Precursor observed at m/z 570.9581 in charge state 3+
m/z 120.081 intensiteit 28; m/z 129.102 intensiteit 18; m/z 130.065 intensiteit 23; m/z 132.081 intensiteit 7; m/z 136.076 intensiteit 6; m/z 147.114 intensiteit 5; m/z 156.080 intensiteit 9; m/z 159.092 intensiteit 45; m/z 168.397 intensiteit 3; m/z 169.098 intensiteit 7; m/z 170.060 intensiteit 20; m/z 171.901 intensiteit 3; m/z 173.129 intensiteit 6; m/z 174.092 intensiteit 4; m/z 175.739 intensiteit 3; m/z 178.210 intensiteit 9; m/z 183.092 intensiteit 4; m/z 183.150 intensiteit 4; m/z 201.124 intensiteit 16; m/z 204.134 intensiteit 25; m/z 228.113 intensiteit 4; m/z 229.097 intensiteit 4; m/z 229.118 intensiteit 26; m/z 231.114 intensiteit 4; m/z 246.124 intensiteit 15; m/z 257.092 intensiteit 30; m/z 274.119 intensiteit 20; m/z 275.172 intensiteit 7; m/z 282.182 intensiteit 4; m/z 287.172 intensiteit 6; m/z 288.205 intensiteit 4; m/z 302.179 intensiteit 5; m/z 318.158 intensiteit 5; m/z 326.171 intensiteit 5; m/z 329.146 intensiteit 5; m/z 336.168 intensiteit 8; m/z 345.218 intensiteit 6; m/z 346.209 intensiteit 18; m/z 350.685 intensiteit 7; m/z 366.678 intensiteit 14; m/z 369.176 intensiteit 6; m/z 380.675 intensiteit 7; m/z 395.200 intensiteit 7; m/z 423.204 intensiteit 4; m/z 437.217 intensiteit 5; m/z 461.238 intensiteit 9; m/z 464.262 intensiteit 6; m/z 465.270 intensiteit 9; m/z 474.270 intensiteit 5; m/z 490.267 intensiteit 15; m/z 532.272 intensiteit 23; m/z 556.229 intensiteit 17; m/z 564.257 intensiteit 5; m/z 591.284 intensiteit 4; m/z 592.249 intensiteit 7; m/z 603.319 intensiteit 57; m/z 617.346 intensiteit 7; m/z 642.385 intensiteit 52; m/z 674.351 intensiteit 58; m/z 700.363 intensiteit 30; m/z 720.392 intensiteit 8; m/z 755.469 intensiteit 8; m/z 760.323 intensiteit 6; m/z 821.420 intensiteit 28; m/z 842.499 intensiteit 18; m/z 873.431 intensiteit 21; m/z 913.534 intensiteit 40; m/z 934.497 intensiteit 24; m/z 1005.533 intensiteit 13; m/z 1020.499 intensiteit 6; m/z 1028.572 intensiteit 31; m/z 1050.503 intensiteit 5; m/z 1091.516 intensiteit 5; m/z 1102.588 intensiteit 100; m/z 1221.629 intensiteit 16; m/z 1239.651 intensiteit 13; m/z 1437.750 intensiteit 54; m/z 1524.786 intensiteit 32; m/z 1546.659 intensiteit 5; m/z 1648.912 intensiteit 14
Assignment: WSPTHPALFAAADAAGK
Confidence: 99%
Modified residues: none
Calculated monoisotopic mass: 1709.8526 Da
Error: -0.0 ppm
Bond coverage: 15 of 16
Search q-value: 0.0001
Organism: Trichoplusia ni
Precursor neutral mass: 1709.852 Da
Assignments:
* 147.114 = y1
* 204.134 = y2
* 275.172 = y3
* 346.209 = y4
* 461.238 = y5
* 532.272 = y6
* 603.319 = y7
* 674.351 = y8
* 821.420 = y9
* 934.497 = y10
* 1005.533 = y11
* 1102.588 = y12
* 1239.651 = y13
* 1437.750 = y15
* 1524.786 = y16
* 274.119 = b2
* 129.102 = y1-H2O
* 1221.629 = y13-H2O
* 246.124 = a2
* 169.098 = PA internal
* 282.182 = PAL internal
* 318.158 = PTH-H2O internal
* 329.146 = AAAD internal
* 336.168 = PTH internal
* 617.346 = PTHPAL internal
* 120.081 = F immonium
* 159.092 = W immonium

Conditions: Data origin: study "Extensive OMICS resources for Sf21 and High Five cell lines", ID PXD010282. The study covers Spodoptera frugiperda and Trichoplusia ni. The digesting enzyme was trypsin. Fragments with a clear isotope pattern were recalculated as singly charged ions.